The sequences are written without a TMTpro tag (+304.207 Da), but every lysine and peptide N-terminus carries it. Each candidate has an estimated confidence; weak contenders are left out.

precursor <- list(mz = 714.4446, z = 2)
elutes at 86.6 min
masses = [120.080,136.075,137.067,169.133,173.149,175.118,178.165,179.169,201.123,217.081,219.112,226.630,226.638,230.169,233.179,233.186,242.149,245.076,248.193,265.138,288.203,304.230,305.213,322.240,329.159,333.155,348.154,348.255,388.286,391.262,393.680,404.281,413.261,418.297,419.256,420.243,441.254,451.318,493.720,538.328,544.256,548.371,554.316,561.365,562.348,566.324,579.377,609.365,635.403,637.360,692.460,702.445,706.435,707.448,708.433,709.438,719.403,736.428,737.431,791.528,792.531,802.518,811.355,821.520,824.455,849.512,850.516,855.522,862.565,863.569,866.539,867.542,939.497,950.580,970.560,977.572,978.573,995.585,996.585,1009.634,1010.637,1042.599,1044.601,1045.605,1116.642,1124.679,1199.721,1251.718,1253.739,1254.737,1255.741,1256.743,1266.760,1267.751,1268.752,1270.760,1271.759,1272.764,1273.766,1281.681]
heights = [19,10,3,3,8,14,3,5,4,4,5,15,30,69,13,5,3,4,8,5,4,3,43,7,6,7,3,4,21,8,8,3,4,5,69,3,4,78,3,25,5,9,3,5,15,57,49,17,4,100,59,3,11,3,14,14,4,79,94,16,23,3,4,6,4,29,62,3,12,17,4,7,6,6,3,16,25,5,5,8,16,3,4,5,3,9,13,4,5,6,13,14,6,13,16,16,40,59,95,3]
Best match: NFAVLQK
Est. probability: 99%
Formula: C54[13C]14H112N12[15N]4O16 | Theoretical neutral mass: 1426.8793 Da | Share of listed intensity explained: 43% | Source protein: Clustered mitochondria protein homolog (Cluh, Q5SW19)
Annotation:
637.360	b3
736.428	b4
451.318	y1
419.256	b1
692.460	y3
566.324	b2
579.377	y2
305.213	intact tag
849.512	b5
538.328	a2
120.080	immonium F
609.365	a3
977.572	b6
791.528	y4
562.348	y2-NH3
708.433	a4
862.565	y5
391.262	a1
1009.634	y6
821.520	a5
561.365	y2-H2O
719.403	b4-NH3

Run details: The sample analysed here came from Mus musculus. Sample conditions: run type: fraction series; material: soleus muscle; fraction: 30. The protease here was trypsin. Acquisition: HCD on Orbitrap Exploris 480.